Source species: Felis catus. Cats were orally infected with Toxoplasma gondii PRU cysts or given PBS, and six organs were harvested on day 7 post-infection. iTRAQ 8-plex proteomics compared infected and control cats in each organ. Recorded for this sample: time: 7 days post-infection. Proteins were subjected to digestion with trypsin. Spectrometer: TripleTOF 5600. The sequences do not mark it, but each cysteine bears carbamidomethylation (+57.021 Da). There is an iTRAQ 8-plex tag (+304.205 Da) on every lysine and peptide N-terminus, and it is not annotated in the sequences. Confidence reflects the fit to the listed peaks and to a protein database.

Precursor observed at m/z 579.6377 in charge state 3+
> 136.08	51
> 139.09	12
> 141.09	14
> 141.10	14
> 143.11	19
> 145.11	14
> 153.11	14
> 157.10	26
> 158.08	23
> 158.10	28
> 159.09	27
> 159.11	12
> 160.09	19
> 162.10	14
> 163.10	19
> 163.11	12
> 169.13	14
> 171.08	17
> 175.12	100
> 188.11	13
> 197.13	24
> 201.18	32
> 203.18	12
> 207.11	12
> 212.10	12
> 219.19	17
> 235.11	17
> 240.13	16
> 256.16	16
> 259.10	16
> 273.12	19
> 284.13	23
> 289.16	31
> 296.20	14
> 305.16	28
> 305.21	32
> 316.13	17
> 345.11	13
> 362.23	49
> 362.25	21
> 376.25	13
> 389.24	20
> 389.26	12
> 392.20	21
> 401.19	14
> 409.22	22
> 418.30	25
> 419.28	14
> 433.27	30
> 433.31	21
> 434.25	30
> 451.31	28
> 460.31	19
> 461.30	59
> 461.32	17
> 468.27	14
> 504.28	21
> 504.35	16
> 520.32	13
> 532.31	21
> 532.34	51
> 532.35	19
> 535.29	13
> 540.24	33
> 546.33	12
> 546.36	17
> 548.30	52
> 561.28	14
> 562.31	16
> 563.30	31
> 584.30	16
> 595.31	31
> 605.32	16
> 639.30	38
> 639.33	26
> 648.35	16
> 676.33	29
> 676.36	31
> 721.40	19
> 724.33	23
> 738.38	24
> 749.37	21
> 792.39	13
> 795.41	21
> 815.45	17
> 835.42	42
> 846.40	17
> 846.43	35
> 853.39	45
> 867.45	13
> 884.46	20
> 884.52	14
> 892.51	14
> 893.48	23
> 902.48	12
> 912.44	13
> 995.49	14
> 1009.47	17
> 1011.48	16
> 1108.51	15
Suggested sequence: GVAPADSPVVYSDR
Confidence in the match: 0.99
Other candidates: none found
Modified residues: only the fixed ones; Chemical formula: C69[13C]7H121N20[15N]O25; Error: -7.8 ppm; Backbone bonds with an ion: 10 of 13; Protein's organism: Felis catus; Precursor neutral mass: 1735.891 Da; Stretches of unproven order: A5-D6, Y11-D13
Interpreted peaks: 136.08 (imm Y), 158.10 (y1-NH3), 175.12 (y1), 240.13 (APA internal), 273.12 (y2-NH3), 305.21 (tag ion), 362.23 (b1), 433.31 (a2), 461.30 (b2), 532.34 (b3), 540.24 (y4), 639.30 (y5), 738.38 (y6), 815.45 (b6), 835.42 (y7), 884.46 (b7-H2O), 902.48 (b7), 1108.51 (y10)